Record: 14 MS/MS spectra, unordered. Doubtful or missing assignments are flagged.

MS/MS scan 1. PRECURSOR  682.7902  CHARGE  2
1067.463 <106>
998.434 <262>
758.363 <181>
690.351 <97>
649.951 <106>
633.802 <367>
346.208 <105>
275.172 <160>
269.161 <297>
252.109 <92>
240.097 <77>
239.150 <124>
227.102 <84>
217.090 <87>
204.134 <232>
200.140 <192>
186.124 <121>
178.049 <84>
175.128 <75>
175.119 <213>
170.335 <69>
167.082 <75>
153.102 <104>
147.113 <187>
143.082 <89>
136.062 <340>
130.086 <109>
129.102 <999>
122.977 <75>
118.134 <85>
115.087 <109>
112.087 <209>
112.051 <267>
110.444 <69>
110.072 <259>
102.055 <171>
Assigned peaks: nothing assigned
First choice: not identified

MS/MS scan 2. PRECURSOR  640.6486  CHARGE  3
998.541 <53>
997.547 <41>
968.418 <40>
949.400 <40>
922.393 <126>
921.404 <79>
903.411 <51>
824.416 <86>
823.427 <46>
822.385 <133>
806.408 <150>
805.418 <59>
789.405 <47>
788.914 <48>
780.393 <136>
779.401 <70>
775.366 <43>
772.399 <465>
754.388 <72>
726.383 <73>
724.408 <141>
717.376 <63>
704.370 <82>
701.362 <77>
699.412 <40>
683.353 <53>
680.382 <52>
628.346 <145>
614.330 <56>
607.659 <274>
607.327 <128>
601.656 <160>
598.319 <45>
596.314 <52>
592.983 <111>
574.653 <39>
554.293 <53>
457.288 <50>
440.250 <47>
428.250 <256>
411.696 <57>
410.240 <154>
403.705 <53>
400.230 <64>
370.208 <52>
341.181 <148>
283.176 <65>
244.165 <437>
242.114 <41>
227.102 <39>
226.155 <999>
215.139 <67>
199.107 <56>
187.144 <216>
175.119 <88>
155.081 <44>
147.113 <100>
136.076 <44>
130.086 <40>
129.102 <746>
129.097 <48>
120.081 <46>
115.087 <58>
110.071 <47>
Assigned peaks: nothing assigned
First choice: no peptide assigned

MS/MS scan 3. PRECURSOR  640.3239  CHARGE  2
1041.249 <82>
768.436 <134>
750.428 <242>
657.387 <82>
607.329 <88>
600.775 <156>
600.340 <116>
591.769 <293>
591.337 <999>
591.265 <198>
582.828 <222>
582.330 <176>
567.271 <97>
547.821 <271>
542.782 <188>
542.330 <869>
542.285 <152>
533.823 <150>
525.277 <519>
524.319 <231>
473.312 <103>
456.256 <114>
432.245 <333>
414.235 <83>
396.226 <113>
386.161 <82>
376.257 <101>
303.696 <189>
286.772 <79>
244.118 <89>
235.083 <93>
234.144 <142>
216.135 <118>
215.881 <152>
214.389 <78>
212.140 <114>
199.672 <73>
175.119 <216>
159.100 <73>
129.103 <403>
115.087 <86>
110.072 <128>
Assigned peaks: 591.337 (parent-H3PO4++), 542.330 (y5-H2O+), 525.277 (b5-H3PO4+), 129.103 (y1-H2O+), 432.245 (y4+), 750.428 (b7-H3PO4+), 533.823 (y10-H3PO4++), 234.144 (y2+), 216.135 (y2-H2O+), 456.256 (b4+), 567.271 (b10++), 414.235 (y4-H2O+), 657.387 (y6+)
First choice: DLRAS[Phospho]PKPTSK, 0.99
Theoretical neutral mass: 1278.6333 Da; Explained intensity: 50%; Cleavages seen: 5 of 10

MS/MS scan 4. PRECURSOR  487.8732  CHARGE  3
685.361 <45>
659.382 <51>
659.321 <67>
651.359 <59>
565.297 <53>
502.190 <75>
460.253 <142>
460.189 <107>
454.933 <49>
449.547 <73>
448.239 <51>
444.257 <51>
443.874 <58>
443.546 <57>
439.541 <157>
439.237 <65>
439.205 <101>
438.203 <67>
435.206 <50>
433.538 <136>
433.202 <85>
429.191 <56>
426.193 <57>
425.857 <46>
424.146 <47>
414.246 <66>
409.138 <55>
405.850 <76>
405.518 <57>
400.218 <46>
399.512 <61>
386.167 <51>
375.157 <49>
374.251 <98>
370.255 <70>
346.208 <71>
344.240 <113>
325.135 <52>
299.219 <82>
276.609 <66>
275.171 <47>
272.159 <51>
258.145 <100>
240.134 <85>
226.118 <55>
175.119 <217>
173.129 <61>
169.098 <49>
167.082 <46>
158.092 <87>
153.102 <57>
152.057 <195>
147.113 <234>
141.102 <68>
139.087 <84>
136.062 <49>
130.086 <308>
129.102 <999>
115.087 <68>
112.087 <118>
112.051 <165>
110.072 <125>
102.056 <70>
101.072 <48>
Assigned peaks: nothing assigned
First choice: unidentified

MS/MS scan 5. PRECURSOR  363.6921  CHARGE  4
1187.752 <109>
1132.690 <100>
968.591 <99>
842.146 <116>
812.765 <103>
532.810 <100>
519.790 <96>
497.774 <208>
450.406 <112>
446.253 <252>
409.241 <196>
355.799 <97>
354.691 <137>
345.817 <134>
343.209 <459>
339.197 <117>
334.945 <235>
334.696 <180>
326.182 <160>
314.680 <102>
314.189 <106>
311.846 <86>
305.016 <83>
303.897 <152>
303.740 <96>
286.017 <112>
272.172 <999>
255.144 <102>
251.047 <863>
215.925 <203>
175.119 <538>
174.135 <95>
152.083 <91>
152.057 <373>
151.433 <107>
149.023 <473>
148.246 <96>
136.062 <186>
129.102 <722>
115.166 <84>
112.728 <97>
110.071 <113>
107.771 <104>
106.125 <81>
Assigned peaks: nothing assigned
First choice: unknown

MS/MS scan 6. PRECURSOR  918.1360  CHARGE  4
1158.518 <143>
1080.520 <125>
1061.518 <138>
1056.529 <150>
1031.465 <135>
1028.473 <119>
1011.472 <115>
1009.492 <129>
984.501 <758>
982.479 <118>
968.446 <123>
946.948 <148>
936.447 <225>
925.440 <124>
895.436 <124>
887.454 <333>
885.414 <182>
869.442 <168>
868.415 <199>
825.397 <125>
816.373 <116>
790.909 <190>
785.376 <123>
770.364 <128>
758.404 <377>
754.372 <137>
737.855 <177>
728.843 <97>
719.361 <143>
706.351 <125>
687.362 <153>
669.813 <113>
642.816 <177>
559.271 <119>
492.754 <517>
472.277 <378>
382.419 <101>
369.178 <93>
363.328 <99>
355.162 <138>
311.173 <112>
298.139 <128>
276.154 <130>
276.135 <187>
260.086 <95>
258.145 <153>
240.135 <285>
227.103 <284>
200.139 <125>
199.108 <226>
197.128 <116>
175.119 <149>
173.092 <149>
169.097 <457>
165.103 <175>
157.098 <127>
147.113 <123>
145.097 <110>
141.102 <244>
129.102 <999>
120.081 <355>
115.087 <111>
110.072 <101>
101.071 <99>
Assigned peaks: nothing assigned
First choice: no confident match

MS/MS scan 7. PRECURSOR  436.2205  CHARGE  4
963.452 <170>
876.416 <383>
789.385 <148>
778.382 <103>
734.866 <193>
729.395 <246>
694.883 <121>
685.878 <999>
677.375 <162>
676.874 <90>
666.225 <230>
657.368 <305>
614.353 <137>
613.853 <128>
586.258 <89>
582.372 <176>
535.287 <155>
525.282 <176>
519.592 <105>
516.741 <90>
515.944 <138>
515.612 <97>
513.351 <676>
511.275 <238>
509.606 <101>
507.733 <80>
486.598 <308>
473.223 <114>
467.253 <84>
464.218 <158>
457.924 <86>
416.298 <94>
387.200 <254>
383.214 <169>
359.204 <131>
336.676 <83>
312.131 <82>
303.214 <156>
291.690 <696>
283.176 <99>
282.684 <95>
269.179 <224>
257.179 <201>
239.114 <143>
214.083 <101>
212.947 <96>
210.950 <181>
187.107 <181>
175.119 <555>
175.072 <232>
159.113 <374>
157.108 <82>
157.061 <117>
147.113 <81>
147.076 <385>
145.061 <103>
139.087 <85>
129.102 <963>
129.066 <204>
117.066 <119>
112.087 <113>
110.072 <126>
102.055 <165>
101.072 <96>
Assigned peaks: 685.878 (y13-H3PO4++), 291.690 (y5-H3PO4++), 513.351 (y4+), 175.119 (y1+), 159.113 (a2+), 657.368 (y12-H3PO4++), 729.395 (y14-H3PO4++), 257.179 (y4++), 734.866 (y13++), 187.107 (b2+), 582.372 (y5-H3PO4+), 102.055 (imm(E)), 303.214 (y2+), 614.353 (y11-H3PO4++ iso1), 613.853 (y11-H3PO4++), 112.087 (imm(R-NH3)), 778.382 (y14++), 416.298 (y3+), 157.108 (y1-H2O+)
First choice: VSSGSSERGSKS[Phospho]PLKR, 0.98
Theoretical neutral mass: 1740.8520 Da; Explained intensity: 43%; Cleavages seen: 6 of 15

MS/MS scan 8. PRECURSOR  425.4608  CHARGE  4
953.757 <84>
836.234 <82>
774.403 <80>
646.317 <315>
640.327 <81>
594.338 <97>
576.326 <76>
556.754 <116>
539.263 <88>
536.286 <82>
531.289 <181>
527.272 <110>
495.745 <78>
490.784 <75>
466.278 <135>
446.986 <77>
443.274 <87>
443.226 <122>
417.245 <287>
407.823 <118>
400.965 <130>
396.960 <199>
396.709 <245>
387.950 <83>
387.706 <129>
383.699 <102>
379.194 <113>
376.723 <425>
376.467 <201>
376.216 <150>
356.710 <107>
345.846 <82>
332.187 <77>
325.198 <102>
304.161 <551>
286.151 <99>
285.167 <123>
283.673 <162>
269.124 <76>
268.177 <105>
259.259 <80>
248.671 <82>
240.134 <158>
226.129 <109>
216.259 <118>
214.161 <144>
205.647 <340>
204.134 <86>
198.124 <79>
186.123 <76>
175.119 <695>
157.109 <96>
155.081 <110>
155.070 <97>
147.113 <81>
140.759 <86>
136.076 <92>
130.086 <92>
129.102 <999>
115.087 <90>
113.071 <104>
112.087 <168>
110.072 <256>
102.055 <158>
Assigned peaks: 175.119 (y1+), 304.161 (y2+), 646.317 (y5+), 417.245 (y3+), 531.289 (y4+), 112.087 (imm(R-NH3)), 102.055 (imm(E)), 400.965 (parent-H3PO4++++), 387.706 (y6++), 443.226 (y7-H2O++), 379.194 (y6-NH3++), 268.177 (b2-NH3+), 325.198 (b3-NH3+), 286.151 (y2-H2O+), 157.109 (y1-H2O+), 539.263 (y9++), 774.403 (y6+), 495.745 (y8++)
First choice: KRGLS[Phospho]SSEKDNIER, 0.75 / KRGLSS[Phospho]SEKDNIER, 0.20

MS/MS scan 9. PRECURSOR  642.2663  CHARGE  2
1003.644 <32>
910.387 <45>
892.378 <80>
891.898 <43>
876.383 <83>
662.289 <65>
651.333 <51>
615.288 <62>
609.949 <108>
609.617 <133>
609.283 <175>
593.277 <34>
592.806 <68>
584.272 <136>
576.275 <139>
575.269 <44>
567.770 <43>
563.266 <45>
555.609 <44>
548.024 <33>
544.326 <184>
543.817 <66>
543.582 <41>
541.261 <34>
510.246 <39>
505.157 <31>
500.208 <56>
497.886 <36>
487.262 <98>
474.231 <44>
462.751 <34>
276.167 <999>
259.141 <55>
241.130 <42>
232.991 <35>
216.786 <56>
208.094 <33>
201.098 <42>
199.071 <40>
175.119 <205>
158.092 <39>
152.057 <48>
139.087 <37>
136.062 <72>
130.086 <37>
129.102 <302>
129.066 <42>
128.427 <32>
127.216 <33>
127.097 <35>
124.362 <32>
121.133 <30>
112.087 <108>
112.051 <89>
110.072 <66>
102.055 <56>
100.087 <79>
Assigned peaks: nothing assigned
First choice: no peptide assigned

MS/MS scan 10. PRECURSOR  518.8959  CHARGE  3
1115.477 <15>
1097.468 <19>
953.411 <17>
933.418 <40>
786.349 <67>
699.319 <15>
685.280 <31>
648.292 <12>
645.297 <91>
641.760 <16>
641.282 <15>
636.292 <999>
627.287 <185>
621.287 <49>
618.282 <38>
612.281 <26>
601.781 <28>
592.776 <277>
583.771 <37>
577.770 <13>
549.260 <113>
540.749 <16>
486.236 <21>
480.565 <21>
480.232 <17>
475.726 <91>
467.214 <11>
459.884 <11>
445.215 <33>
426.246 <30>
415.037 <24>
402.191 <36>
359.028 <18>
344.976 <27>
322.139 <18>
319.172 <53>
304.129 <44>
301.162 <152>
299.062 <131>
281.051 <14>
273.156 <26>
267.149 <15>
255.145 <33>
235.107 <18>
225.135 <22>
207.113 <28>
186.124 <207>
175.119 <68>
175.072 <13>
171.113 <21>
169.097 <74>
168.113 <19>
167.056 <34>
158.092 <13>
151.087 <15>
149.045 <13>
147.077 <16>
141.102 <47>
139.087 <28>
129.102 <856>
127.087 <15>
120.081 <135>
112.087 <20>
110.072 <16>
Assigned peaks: 592.776 (y11-H3PO4++), 186.124 (b2+), 301.162 (y3-H2O+), 120.081 (imm(F)), 549.260 (y10-H3PO4++), 475.726 (y9-H3PO4++), 169.097 (b2-NH3+), 175.119 (y1+), 319.172 (y3+), 304.129 (int. SSF-H2O), 402.191 (y8-H3PO4++), 255.145 (b3-H2O+), 445.215 (y5-H3PO4+), 685.280 (y12++), 207.113 (int. SF-CO), 273.156 (b3+), 486.236 (parent-H3PO4+++), 112.087 (imm(R-NH3)), 168.113 (b2-H2O+), 235.107 (int. SF), 322.139 (int. SSF), 641.760 (y11++), 147.077 (int. SS-CO), 151.087 (y3-H2O++), 175.072 (int. SS), 158.092 (y1-NH3+)
First choice: GKSSFFSDRGS[Phospho]GSR, 0.85 / GKSSFFSDRGSGS[Phospho]R, 0.10
Theoretical neutral mass: 1553.6624 Da; Explained intensity: 34%; Cleavages seen: 4 of 13

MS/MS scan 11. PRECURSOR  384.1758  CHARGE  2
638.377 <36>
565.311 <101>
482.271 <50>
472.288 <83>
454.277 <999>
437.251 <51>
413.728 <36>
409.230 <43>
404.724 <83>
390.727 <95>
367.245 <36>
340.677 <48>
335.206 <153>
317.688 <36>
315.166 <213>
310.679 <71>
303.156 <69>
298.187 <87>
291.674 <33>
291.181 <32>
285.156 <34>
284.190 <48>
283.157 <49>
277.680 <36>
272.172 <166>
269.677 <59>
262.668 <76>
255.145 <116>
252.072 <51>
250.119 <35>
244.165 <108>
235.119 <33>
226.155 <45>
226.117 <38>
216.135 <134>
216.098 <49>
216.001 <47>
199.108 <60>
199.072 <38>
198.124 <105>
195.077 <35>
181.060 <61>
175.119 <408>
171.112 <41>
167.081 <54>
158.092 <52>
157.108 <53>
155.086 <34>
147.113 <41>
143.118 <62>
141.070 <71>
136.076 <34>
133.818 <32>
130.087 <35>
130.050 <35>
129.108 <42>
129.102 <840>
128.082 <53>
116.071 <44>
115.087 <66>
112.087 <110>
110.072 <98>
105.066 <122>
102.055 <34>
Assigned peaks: nothing assigned
First choice: no confident match

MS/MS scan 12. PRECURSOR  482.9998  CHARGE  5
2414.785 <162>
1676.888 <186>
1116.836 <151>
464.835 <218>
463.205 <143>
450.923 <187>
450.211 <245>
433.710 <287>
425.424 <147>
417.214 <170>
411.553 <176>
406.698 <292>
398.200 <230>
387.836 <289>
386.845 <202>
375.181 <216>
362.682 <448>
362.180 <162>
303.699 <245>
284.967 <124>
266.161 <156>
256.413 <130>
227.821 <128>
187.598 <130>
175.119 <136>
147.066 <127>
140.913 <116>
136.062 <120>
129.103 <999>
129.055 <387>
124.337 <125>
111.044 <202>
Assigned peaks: nothing assigned
First choice: no peptide assigned

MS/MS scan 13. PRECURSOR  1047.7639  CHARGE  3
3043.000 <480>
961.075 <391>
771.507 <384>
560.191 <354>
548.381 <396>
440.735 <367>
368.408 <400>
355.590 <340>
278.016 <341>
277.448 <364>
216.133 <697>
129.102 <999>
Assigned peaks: nothing assigned
First choice: unidentified

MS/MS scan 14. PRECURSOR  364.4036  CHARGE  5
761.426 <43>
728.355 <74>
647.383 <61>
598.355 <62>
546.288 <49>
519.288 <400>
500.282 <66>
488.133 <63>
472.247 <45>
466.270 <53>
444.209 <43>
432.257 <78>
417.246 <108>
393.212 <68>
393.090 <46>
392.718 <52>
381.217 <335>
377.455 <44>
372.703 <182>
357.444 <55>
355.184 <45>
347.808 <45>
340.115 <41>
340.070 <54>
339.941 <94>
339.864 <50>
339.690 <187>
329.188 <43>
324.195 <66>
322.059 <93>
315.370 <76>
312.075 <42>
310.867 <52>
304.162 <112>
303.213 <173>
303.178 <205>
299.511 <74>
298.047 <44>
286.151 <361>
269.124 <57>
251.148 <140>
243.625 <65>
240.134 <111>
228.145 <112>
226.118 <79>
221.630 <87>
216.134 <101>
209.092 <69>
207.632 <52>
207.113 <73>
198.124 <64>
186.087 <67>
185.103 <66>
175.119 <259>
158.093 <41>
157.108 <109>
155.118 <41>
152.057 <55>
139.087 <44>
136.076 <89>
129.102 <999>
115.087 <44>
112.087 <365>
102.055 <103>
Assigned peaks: nothing assigned
First choice: no peptide assigned

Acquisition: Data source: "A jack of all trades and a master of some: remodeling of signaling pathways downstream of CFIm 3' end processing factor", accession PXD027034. The sample was prepared from Homo sapiens. The experiment used Q Exactive HF as its mass spectrometer.